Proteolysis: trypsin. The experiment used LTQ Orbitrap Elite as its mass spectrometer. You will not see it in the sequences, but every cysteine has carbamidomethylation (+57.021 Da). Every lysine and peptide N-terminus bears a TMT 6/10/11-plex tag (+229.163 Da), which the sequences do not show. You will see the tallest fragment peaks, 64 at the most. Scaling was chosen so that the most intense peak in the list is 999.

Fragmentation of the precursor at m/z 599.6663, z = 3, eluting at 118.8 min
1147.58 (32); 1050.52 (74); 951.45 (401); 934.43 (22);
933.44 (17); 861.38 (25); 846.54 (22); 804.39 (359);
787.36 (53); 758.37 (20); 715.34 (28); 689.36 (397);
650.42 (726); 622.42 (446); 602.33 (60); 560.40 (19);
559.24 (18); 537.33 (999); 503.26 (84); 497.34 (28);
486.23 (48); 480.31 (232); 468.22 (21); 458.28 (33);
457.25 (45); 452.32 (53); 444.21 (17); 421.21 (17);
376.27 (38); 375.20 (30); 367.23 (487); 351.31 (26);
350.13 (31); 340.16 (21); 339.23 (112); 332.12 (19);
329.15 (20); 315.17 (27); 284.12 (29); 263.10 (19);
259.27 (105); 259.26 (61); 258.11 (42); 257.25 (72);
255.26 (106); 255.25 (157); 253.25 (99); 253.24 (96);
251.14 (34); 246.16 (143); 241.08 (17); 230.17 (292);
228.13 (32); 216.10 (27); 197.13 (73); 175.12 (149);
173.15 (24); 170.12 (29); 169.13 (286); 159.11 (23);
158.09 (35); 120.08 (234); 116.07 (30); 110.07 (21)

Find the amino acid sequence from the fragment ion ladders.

Neutral mass 1795.977 Da (precursor m/z 599.6663, 3+).

y ladder, read from the C-terminal end, beginning with water plus a proton (19.018):
y1 175.12: +156.10 = R
y2 246.16: +71.04 = A
y3 375.20: +129.04 = E
y4 503.26: +128.06 = Q
y5 602.33: +99.07 = V
y6 689.36: +87.03 = S
y7 804.39: +115.03 = perhaps D
y8 951.45: +147.06 = F
y9 1050.52: +99.07 = V
y10 1147.58: +97.06 = P
What is left from the last y ion to MH+: 649.40 = residues left unassigned

Reading the b ions from the N-terminus, with a proton (1.007) as the start:
b1 367.23: +366.22 = H with the terminal +229.16
b2 480.31: +113.08 = L/I
b3 537.33: +57.02 = G
b4 650.42: +113.09 = L/I
b6 846.54: +196.12 = tentatively P + V, order unknown

Together the steps give HLGLPVF[115.03 Da]SVQEAR, with each open stretch written as its mass. L = Leu or Ile.

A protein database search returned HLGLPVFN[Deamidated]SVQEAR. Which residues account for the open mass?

115.03 = N[Deamidated] (calculated 115.027)
The whole peptide comes to 1795.978 Da, against 1795.977 measured.

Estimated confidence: confident, 99%
Peak annotations: immonium H at 110.07 | immonium F at 120.08 | y1-NH3 at 158.09 | internal PV-CO at 169.13 | y1 at 175.12 | internal PV at 197.13 | internal VQ at 228.13 | intact tag at 230.17 | y2 at 246.16 | internal QE at 258.11 | internal FN[Deamidated] at 263.10 | internal SVQ at 315.17 | internal QEA at 329.15 | internal FN[Deamidated]S-H2O at 332.12 | a1 at 339.23 | internal FN[Deamidated]S at 350.13 | b1 at 367.23 | y3 at 375.20 | internal SVQE at 444.21 | a2 at 452.32 | b2 at 480.31 | y4-NH3 at 486.23 | y4 at 503.26 | b3 at 537.33 | y5 at 602.33 | a4 at 622.42 | b4 at 650.42 | y6 at 689.36 | y7-NH3 at 787.36 | y7 at 804.39 | b6 at 846.54 | y8-H2O at 933.44 | y8-NH3 at 934.43 | y8 at 951.45 | y9 at 1050.52 | y10 at 1147.58